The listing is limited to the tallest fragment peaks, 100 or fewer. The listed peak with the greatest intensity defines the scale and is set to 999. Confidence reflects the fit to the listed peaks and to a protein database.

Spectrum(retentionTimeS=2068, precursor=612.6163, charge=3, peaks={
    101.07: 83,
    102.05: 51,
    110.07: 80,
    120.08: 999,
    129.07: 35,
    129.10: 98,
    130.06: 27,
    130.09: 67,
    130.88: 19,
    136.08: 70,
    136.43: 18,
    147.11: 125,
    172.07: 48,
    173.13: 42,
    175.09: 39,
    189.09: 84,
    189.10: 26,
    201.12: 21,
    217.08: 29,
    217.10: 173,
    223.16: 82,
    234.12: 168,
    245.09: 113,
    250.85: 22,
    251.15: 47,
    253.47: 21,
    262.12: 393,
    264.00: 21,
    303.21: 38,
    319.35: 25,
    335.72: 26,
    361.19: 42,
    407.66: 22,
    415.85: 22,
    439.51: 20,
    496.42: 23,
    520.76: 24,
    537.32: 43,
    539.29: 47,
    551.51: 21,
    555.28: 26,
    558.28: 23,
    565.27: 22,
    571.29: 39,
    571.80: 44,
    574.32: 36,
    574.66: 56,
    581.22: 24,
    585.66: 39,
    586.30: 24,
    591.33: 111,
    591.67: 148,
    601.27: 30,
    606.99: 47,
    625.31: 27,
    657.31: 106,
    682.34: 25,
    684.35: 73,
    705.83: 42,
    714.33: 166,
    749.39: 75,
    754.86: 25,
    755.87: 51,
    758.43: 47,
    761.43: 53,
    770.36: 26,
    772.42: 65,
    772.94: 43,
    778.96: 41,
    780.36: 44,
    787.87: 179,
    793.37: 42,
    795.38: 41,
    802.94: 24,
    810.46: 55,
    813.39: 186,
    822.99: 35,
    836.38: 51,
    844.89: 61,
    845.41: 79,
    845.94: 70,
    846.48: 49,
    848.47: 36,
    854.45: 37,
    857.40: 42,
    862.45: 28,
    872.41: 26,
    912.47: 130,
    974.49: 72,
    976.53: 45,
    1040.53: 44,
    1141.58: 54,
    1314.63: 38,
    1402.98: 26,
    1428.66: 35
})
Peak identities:
ion	m/z
imm F	120.08
b2	262.12
y6	813.39
y13^2	787.87
a2	234.12
y12^2	714.33
y7	912.47
y1	147.11
b2-NH3	245.09
y11^2	657.31
y1-H2O	129.10
int(DT-CO)	189.09
imm Q	101.07
y6-CH4SO	749.39
y5	684.35
y1-NH3	130.09
y14^2	844.89
y9	1141.58
imm E	102.05
b14-H2O^2	836.38
y13-CH4SO^2	755.87
int(NG)	172.07
y9-CH4SO^2	539.29
y9^2 M+1	571.80
y8	1040.53
y4	537.32
y12-NH3^2	705.83
y6-H2O	795.38
y9^2	571.29
y2	303.21
y7-CH4SO	848.47
int(DT)	217.08
y8^2	520.76
Candidates:
1) FNFNGDTQVEM[Oxidation]SFRK (high, 99%)
Modified residues: oxidation on M11 | Chemical formula: C80H118N22O26S | Monoisotopic mass: 1834.8308 Da | Precursor error: -2.0 ppm | Bond coverage: 12 of 14 | Precursor neutral mass: 1834.827 Da

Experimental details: Sample origin: Homo sapiens. The peptides come from proteins digested with trypsin. Which fragmentation method? HCD.